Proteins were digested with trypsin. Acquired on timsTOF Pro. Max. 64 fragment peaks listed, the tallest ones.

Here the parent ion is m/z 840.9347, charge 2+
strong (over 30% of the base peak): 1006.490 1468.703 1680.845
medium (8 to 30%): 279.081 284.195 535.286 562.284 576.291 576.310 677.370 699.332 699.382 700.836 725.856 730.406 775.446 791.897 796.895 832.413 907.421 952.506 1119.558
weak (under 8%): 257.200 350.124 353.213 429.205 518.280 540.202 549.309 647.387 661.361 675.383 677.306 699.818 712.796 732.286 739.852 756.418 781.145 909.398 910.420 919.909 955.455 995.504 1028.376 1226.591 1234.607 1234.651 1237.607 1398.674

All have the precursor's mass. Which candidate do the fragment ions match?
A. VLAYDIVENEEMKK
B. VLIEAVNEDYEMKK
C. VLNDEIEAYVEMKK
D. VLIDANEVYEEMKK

Answer: A
Count the b and y ions that match: 10 for A, 3 for B, 2 for C and 2 for D.

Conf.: 99%
Peak labels: 1680.845 (precursor), 1468.703 (y12), 1006.490 (y8), 1119.558 (y9), 907.421 (y7), 284.195 (b3), 535.286 (y4), 562.284 (b5), 725.856 (y12-18^2), 699.332 (y11^2), 832.413 (precursor-17^2), 1234.607 (y10), 756.418 (b7-18), 675.383 (b6)